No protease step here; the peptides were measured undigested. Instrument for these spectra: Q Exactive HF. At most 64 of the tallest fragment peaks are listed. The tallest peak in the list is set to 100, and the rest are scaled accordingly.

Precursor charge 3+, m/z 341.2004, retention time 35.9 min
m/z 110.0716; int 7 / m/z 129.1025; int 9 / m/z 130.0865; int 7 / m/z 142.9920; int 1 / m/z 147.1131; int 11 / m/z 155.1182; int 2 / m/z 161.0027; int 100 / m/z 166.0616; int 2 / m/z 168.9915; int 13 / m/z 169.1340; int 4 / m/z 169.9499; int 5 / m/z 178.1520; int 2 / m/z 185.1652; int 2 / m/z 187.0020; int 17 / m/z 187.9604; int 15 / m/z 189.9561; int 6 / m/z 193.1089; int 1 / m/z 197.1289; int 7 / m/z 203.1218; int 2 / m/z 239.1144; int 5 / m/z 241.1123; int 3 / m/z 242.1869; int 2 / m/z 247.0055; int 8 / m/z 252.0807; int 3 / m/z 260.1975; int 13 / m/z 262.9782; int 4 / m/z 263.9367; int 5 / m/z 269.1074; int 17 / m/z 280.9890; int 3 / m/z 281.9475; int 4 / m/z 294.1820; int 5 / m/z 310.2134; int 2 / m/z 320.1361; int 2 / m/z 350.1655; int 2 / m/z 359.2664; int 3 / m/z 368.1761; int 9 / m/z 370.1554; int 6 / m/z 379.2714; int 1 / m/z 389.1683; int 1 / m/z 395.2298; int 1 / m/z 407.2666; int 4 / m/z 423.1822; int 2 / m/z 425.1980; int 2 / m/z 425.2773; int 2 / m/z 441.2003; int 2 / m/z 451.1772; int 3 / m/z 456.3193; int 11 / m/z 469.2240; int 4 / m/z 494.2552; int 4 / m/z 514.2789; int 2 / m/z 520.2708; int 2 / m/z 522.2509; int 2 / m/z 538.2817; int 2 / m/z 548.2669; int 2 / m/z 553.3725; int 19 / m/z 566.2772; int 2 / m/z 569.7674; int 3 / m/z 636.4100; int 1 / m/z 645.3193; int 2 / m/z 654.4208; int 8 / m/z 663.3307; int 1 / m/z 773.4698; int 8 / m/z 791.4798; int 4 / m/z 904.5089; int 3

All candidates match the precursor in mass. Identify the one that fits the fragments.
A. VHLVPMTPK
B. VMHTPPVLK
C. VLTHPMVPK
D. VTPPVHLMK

Best fit: B
How many b and y ions match? 1 for A, 11 for B, 1 for C and 2 for D.

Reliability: very strong, 99%
Labelled peaks: 110.0716 = Imm-H, 129.1025 = y1-H2O, 130.0865 = y1-NH3, 147.1131 = y1, 203.1218 = a2, 242.1869 = y2-H2O, 260.1975 = y2, 294.1820 = PPV internal, 310.2134 = PVL internal, 350.1655 = b3-H2O, 359.2664 = y3, 368.1761 = b3, 370.1554 = MHT internal, 395.2298 = TPPV internal, 407.2666 = PPVL internal, 456.3193 = y4, 469.2240 = b4, 538.2817 = a5, 548.2669 = b5-H2O, 553.3725 = y5, 566.2772 = b5, 636.4100 = y6-H2O, 645.3193 = b6-H2O, 654.4208 = y6, 663.3307 = b6, 773.4698 = y7-H2O, 791.4798 = y7, 904.5089 = y8-H2O